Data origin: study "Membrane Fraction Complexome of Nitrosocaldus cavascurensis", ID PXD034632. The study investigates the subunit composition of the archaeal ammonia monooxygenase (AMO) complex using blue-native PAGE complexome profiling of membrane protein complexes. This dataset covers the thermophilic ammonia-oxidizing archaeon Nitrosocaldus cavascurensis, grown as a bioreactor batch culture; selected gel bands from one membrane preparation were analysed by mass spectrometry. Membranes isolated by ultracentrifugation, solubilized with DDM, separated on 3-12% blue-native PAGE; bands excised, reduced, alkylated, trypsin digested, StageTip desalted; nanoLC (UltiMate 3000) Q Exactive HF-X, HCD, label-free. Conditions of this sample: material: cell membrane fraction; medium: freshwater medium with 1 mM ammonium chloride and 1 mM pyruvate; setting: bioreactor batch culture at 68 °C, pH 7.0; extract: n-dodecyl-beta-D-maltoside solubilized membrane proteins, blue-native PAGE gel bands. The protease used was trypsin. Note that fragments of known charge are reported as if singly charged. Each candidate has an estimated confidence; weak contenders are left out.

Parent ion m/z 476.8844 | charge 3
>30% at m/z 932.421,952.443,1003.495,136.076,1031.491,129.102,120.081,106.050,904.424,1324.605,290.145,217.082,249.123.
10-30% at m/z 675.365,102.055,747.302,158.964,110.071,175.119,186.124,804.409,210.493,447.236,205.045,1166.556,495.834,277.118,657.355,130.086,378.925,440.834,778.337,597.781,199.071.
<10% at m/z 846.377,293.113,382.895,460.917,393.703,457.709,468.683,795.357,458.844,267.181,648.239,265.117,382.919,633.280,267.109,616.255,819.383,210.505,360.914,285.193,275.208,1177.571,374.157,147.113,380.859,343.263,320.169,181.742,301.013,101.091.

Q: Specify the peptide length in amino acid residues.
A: 12 residues.

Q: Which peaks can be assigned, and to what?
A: 932.421: b8+, 1003.495: a9+, 136.076: Y immonium, 1031.491: b9+, 106.050: y1+, 904.424: a8+, 217.082: y2-H2O+, 102.055: E immonium, 110.071: H immonium, 186.124: b2+, 778.337: b7-NH3+, 597.781: b10++, 457.709: b8-H2O++, 795.357: b7+, 267.181: b3-H2O+, 285.193: b3+

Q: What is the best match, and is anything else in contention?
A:
  GKVDEHEHVYES, high, 99%

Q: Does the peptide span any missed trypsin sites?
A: Yes, 1: after K2.

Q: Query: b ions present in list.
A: b2, b3, b7, b8, b9 and b10.

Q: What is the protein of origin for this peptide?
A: Uncharacterized protein (NCAV_0859, A0A2K5AQV6), residues 31 to 42.